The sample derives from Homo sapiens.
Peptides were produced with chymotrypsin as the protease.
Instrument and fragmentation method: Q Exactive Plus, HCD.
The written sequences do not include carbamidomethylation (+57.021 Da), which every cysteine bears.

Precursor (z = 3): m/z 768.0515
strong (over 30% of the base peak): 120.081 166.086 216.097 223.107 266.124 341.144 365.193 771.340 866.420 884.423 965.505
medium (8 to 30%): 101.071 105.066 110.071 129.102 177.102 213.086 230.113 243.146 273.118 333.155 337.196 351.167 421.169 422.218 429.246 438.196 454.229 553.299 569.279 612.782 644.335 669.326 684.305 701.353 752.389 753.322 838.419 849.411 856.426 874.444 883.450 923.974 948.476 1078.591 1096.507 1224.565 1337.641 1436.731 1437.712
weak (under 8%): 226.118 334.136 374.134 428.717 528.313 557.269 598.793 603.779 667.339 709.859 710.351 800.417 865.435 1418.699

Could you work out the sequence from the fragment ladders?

Neutral mass 2301.133 Da (precursor m/z 768.0515, 3+).

y series from the C-terminal end, starting value H2O + H+ (19.018):
y1 166.086: +147.068 = F
y2 223.107: +57.021 = G
y3 351.167: +128.060 = Q
y4 438.196: +87.029 = S
y? 752.389: +314.193 = a mass that would fit K + W
y? 866.420: +114.031 = N
y? 965.505: +99.085 = V
y? 1078.591: +113.086 = L/I
From the last y ion to the intact peptide (MH+): 1223.55 = a gap (residues unknown)

Stepping through the b ions from the N-terminus, beginning from a proton (1.007):
b? 266.124: +265.117 = a mass that would fit H + Q
b? 365.193: +99.069 = V
b? 422.218: +57.025 = G
b? 569.279: +147.061 = F
b? 684.305: +115.026 = D
b? 771.340: +87.035 = S
b? 884.423: +113.083 = L/I
b? 1096.507: +212.084 = a mass that would fit D + P
b? 1224.565: +128.058 = Q
b? 1337.641: +113.076 = L/I

Partial sequence: (265.117 Da)VGFDSL(212.084 Da)QLVN(314.193 Da)SQGF. L is written for L/I.

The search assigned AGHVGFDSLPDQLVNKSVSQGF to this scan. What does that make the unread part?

- AGH: calculated 265.117, observed 265.117
- PD: calculated 212.080, observed 212.084
- KSV: calculated 314.195, observed 314.193
The whole peptide comes to 2301.139 Da, against 2301.133 measured.

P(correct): 99%
Fragment annotation:
* 101.071 = a2+
* 110.071 = H immonium
* 120.081 = F immonium
* 166.086 = y1+
* 213.086 = int(PD)
* 216.097 = int(SQ)
* 223.107 = y2+
* 243.146 = int(NK)
* 266.124 = b3+
* 273.118 = int(SQG)
* 333.155 = y3-H2O+
* 334.136 = y3-NH3+
* 337.196 = a4+
* 341.144 = int(PDQ)
* 351.167 = y3+
* 365.193 = b4+
* 421.169 = y4-NH3+
* 422.218 = b5+
* 429.246 = int(VNKS)
* 438.196 = y4+
* 454.229 = int(LPDQ)
* 553.299 = int(PDQLV)
* 569.279 = b6+
* 603.779 = b12-H2O++
* 612.782 = b12++
* 667.339 = int(PDQLVN)
* 669.326 = b13++
* 684.305 = b7+
* 701.353 = y13-NH3++
* 709.859 = y13++
* 710.351 = b14-NH3++
* 752.389 = y7+
* 753.322 = b8-H2O+
* 771.340 = b8+
* 849.411 = y8-NH3+
* 856.426 = a9+
* 866.420 = y8+
* 874.444 = b17-H2O++
* 883.450 = b17++
* 884.423 = b9+
* 923.974 = b18-H2O++
* 948.476 = y9-NH3+
* 965.505 = y9+
* 1078.591 = y10+
* 1096.507 = b11+
* 1224.565 = b12+
* 1337.641 = b13+
* 1418.699 = y13+
* 1436.731 = b14+